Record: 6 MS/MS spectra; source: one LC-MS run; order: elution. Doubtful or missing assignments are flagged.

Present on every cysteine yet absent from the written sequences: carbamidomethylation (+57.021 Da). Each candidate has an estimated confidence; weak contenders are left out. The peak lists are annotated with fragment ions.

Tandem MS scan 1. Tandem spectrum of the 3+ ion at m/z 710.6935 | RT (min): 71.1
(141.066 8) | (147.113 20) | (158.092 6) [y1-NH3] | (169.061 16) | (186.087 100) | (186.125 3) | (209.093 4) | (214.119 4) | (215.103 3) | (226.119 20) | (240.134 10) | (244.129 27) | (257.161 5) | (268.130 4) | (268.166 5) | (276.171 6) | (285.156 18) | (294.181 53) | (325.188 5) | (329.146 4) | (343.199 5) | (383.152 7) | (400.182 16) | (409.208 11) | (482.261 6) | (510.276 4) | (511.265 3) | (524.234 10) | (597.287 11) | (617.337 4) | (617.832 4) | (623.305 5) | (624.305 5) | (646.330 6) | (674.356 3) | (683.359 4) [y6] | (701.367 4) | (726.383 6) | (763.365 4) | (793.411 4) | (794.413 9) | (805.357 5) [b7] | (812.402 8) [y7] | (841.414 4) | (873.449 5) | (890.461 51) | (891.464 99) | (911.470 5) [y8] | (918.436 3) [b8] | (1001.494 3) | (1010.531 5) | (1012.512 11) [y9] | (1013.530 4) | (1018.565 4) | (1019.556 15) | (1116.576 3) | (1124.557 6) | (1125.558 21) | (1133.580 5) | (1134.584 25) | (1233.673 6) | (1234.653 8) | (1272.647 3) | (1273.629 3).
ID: M(+15.99)RPSTDTLTVTVENSHGLR
ID confidence: 90%
Calculated mass: 2129.0535 Da
Cleavages seen: 6 of 18
Neutral mass: 2129.059 Da
Order taken from the database: M1-T7, T9-V10, N14-R19
Apparently also in the isolation window: ANVDKPGLVDDFK [z=2] - 147.113: y1, 186.087: b2, 285.156: b3, 294.181: y2, 400.182: b4, 409.208: y3, 524.234: y4, 623.305: y5, 793.411: y7, 890.461: y8, 1124.557: b11, 1133.580: y10

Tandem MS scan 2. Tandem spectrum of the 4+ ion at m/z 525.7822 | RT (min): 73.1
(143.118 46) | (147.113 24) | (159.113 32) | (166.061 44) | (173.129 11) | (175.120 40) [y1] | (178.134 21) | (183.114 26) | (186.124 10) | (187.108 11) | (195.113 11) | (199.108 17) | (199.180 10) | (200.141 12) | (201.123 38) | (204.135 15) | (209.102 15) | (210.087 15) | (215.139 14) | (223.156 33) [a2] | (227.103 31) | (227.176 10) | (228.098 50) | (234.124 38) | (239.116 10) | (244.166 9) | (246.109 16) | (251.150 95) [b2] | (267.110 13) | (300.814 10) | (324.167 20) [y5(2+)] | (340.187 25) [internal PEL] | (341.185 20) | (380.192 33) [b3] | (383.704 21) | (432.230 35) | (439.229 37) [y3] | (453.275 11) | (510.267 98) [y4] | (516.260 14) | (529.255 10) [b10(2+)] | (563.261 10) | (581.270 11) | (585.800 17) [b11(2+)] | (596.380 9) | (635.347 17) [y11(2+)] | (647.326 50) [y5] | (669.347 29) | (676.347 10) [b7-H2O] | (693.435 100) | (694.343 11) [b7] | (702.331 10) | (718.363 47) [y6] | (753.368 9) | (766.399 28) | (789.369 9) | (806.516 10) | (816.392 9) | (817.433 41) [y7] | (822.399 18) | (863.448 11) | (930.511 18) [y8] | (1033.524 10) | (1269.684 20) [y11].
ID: LHEVGGTHPELLVAHAYTR
ID confidence: 99%
Calculated mass: 2099.0912 Da
Cleavages seen: 12 of 18
Neutral mass: 2099.100 Da
Order taken from the database: L1-H2, V4-T7, P9-E10, Y17-T18

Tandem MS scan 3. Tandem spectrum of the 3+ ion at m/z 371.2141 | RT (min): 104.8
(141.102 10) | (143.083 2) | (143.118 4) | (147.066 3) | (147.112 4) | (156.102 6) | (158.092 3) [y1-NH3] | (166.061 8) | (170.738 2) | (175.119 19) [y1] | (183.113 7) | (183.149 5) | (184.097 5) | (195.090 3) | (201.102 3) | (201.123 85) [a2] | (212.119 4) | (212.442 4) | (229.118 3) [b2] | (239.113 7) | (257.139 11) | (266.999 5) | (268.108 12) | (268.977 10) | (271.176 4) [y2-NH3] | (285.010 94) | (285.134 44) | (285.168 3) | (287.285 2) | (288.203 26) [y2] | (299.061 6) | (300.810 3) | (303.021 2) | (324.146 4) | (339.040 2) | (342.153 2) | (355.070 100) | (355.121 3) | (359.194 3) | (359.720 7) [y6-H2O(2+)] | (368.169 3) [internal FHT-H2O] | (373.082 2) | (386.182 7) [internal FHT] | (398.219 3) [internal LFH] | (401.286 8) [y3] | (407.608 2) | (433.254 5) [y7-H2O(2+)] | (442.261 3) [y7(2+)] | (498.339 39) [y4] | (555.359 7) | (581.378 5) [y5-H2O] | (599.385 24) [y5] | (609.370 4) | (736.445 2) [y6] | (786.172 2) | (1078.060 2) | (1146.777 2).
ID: DLFHTPILR
ID confidence: 99%
Calculated mass: 1110.6186 Da
Cleavages seen: 7 of 8
Neutral mass: 1110.620 Da
Order taken from the database: D1-L2

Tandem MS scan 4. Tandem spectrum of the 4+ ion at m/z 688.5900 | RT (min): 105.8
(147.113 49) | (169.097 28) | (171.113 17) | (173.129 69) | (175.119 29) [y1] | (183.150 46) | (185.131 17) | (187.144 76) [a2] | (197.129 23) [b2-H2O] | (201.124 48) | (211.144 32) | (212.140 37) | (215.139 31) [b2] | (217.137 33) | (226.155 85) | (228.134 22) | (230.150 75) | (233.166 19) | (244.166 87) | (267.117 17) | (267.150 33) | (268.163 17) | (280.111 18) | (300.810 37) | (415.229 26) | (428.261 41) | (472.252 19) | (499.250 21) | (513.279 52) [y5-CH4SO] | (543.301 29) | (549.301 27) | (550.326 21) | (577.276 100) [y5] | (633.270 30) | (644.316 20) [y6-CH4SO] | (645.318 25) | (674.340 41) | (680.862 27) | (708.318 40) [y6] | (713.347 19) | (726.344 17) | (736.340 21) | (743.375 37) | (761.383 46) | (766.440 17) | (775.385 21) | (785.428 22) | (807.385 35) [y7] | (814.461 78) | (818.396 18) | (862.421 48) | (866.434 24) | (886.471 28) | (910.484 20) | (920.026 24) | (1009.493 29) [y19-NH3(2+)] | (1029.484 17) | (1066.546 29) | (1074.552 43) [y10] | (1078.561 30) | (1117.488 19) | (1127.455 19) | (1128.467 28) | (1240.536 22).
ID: TITSQWKEEDATLSSPAVVMPTM(+15.99)GR
ID confidence: 90%
Calculated mass: 2750.3255 Da
Cleavages seen: 6 of 24
Neutral mass: 2750.331 Da
Order taken from the database: T1-I2, T3-S15, P16-V18, P21-G24

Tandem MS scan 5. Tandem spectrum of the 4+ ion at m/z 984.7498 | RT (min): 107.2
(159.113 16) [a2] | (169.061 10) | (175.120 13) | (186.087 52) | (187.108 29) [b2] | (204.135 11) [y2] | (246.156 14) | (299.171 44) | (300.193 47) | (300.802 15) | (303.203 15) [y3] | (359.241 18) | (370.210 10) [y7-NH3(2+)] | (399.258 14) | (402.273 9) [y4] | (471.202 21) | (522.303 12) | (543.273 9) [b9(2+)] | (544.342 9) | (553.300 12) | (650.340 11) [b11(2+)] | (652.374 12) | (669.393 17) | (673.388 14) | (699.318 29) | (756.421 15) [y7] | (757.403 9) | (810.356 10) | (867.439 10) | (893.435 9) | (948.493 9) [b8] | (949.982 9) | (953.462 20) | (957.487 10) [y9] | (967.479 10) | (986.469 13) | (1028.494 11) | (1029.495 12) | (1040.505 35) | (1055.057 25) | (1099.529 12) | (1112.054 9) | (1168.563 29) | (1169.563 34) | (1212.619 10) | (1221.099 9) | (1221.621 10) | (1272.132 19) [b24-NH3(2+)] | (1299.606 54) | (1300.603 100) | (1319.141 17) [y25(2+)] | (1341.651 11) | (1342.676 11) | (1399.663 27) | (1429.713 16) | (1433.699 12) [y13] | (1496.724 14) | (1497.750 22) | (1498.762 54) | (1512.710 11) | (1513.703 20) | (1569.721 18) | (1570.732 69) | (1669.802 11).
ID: VSM(+15.99)KPEFLHLTPGVQLETGGDHLGQQYNSPQEVVGK
ID confidence: 90%
Calculated mass: 3934.9524 Da
Cleavages seen: 10 of 35
Neutral mass: 3934.970 Da
Order taken from the database: V1-S2, M3-L8, L10-T11, P12-L23, G24-Y27, N28-S29, P30-E32, G35-K36

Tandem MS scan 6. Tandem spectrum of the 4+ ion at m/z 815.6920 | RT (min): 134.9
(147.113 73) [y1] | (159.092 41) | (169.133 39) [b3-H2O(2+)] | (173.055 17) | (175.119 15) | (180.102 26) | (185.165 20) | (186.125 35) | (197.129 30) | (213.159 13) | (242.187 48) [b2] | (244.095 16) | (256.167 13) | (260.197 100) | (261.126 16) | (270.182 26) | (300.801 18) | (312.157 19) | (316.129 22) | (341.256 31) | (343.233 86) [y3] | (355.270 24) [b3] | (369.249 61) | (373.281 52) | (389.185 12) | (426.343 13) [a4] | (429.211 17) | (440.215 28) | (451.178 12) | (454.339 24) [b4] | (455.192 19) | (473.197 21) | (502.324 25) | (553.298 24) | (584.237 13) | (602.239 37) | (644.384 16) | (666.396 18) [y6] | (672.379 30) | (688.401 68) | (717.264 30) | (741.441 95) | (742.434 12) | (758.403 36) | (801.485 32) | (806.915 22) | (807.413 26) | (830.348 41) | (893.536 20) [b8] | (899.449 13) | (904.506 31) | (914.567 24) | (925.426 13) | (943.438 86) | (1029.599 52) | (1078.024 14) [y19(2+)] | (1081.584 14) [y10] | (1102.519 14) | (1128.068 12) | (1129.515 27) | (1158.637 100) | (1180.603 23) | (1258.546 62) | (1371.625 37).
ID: IKLVPVDQIVTLMLDHM(+15.99)TDTSNISHVPVK
ID confidence: 45%
Close rivals: IKLVPVDQIVTLM(+15.99)LDHMTDTSNISHVPVK (prob. 45%)
The fragments leave the site open.
Neutral mass: 3258.739 Da

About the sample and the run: Organism of origin: Rattus norvegicus. Experimental condition: strain: Sprague-Dawley; material: liver; treatment: none (standard diet alone); dose: 0 mg/kg body weight; medium: standard diet; time: 12 weeks. Peptides were produced with trypsin as the protease. Acquired on Q Exactive with HCD.